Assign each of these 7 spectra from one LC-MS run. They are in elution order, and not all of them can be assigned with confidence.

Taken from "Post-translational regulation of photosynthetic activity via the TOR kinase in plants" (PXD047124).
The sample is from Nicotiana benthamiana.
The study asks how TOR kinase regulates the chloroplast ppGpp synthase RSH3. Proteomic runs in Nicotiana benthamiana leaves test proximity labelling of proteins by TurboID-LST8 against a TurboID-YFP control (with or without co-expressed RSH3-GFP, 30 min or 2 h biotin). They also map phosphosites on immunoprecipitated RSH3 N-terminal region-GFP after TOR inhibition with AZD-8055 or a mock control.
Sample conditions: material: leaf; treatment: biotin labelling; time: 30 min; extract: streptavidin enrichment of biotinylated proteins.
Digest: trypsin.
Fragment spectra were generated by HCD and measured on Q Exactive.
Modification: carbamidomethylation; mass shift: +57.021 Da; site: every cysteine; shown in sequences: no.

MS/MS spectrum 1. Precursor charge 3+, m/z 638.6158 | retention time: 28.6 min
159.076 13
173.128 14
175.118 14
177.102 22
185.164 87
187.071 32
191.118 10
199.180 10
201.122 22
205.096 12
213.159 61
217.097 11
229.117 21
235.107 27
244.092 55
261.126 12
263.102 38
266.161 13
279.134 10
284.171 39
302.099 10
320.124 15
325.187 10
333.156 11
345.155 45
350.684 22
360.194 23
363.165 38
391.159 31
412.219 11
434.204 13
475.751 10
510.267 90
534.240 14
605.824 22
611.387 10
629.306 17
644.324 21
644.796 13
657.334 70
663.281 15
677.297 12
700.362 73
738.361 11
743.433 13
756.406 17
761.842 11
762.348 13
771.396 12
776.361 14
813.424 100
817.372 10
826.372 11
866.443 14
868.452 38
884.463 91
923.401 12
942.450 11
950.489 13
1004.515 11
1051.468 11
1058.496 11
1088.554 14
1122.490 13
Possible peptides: {"FDEGLTEAQM(ox)IEHM(diox)SK": "low"}
Observed mass: 1912.826 Da
Explained peaks: 235.107 = a2+; 263.102 = b2+; 534.240 = y4+; 663.281 = y5+; 761.842 = y13++; 762.348 = y13++ 13C; 776.361 = y6+; 817.372 = y14-H2O++; 826.372 = y14++; 923.401 = y7+; 1051.468 = y8+; 1058.496 = y9-CH4SO+; 1122.490 = y9+

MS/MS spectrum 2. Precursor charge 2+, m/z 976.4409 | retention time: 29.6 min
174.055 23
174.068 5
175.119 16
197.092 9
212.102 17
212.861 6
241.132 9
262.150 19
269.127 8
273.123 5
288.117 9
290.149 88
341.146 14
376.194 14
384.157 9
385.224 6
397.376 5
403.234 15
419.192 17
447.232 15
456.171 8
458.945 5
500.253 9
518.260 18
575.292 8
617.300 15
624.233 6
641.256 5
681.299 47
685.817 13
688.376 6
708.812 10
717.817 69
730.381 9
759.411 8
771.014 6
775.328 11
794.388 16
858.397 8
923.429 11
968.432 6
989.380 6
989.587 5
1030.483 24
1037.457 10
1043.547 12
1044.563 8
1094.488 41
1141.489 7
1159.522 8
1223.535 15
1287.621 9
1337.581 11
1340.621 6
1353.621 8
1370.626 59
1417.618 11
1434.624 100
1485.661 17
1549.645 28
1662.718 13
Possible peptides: {"VW(kyn)LDPNEGNEISM(ox)ANSR": "fairly high"}
Calculated mass: 1950.8742 Da
Intensity explained: 79%
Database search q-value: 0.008
Observed mass: 1950.867 Da
Explained peaks: 175.119 = y1+; 212.102 = int(PN); 262.150 = y2+; 290.149 = b2+; 341.146 = int(PNE); 376.194 = y3+; 385.224 = b3-H2O+; 403.234 = b3+; 419.192 = int(W(kyn)LD); 447.232 = y4+; 456.171 = int(DPNE); 500.253 = b4-H2O+; 518.260 = b4+; 617.300 = y6-CH4SO+; 641.256 = int(PNEGNE); 681.299 = y6+; 685.817 = y13-CH4SO++; 708.812 = y13-H2O++; 717.817 = y13++; 730.381 = y7-CH4SO+; 775.328 = y14++; 794.388 = y7+; 858.397 = b7+; 923.429 = y8+; 1030.483 = y10-CH4SO+; 1037.457 = y9+; 1094.488 = y10+; 1141.489 = b10-NH3+; 1223.535 = y11+; 1337.581 = y12+; 1340.621 = b12-H2O+; 1370.626 = y13-CH4SO+; 1434.624 = y13+; 1485.661 = y14-CH4SO+; 1549.645 = y14+

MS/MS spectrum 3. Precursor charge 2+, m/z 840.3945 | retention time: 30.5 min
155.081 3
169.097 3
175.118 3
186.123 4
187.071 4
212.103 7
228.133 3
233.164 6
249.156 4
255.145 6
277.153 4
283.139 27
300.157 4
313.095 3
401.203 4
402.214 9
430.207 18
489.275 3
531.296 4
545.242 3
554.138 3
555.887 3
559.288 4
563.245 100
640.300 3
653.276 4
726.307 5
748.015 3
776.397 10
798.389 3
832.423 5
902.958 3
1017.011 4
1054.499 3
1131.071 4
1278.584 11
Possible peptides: {"GELTPAQTLDQMCSK via the M+1 peak": "fairly high"}
Calculated mass: 1677.7702 Da
Intensity explained: 9%
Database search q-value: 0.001
Observed mass: 1678.774 Da (M+1 peak)
Explained peaks: 187.071 = b2+; 300.157 = b3+; 401.203 = b4+; 653.276 = y5+; 1278.584 = y11+

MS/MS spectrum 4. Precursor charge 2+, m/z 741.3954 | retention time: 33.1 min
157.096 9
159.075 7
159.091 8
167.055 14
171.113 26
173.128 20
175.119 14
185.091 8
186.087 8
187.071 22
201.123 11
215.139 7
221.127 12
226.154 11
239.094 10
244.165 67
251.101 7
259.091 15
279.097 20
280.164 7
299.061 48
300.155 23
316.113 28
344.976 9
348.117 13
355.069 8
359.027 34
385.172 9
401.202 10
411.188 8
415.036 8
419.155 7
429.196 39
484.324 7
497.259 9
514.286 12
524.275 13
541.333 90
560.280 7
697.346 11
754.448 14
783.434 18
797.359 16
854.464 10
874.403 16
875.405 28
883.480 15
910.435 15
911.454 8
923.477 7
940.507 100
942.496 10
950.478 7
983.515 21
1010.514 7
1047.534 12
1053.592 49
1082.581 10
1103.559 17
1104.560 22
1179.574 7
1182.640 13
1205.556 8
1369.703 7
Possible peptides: {"LADELGENVPSLPK": "medium"}
Observed mass: 1480.776 Da
Explained peaks: 226.154 = y2-H2O+; 244.165 = y2+; 300.155 = b3+; 316.113 = int(ADE); 401.202 = a4+; 411.188 = b4-H2O+; 429.196 = b4+; 524.275 = b5-H2O+; 541.333 = y5+; 754.448 = y7+; 883.480 = y8+; 923.477 = y9-NH3+; 940.507 = y9+; 1053.592 = y10+; 1182.640 = y11+

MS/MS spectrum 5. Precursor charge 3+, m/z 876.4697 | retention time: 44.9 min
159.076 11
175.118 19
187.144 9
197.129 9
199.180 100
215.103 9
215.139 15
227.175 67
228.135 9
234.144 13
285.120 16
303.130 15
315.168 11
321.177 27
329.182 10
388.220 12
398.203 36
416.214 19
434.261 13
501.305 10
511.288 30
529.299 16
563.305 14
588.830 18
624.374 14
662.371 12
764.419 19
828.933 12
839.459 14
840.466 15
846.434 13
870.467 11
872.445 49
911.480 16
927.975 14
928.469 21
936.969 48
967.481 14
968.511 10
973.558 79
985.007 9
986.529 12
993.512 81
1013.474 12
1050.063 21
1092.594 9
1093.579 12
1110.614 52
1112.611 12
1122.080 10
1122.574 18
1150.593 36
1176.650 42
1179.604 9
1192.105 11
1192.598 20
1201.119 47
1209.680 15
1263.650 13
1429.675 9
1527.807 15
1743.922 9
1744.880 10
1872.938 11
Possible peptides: not identified
Observed mass: 2626.387 Da

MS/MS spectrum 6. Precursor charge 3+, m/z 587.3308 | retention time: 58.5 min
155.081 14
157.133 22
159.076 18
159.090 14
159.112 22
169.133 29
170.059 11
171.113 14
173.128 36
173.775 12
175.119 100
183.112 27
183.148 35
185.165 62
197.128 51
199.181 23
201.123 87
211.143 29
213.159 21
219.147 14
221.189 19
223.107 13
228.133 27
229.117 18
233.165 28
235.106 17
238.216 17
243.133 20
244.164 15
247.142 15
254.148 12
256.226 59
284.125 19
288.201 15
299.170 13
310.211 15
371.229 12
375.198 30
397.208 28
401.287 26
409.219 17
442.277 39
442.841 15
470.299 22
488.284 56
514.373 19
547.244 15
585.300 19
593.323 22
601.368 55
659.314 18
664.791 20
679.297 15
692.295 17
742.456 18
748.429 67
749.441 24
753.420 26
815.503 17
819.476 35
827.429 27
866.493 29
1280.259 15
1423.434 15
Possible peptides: {"LNASQALELAFLIAER via the M+1 peak": "high"}
Calculated mass: 1757.9676 Da
Intensity explained: 25%
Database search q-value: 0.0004
Observed mass: 1758.971 Da (M+1 peak)
Explained peaks: 175.119 = y1+; 228.133 = b2+; 299.170 = b3+; 375.198 = y3+; 488.284 = y4+; 585.300 = b6+; 601.368 = y5+; 748.429 = y6+; 819.476 = y7+; 827.429 = b8+

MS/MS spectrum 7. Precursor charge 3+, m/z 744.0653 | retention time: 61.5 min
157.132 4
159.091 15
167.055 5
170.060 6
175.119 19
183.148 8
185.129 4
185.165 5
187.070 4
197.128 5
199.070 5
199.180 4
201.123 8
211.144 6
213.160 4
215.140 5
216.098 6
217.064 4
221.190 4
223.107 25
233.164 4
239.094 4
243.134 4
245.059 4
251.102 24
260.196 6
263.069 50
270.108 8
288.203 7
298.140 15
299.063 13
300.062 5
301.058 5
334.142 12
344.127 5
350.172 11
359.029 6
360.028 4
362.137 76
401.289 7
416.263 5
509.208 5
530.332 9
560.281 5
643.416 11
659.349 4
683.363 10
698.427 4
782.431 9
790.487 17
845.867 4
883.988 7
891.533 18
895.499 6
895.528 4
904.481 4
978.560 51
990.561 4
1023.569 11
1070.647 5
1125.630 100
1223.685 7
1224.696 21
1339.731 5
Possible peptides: {"SYVLTALEESIQLVNSAVHR via the M+1 peak": "fairly high"}
Calculated mass: 2228.1801 Da
Intensity explained: 20%
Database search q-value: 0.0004
Observed mass: 2229.174 Da (M+1 peak)
Explained peaks: 175.119 = y1+; 223.107 = a2+; 251.102 = b2+; 350.172 = b3+; 683.363 = y6+; 782.431 = y7+; 883.988 = y16++; 895.499 = y8+; 1023.569 = y9+; 1223.685 = y11+; 1224.696 = y11+ 13C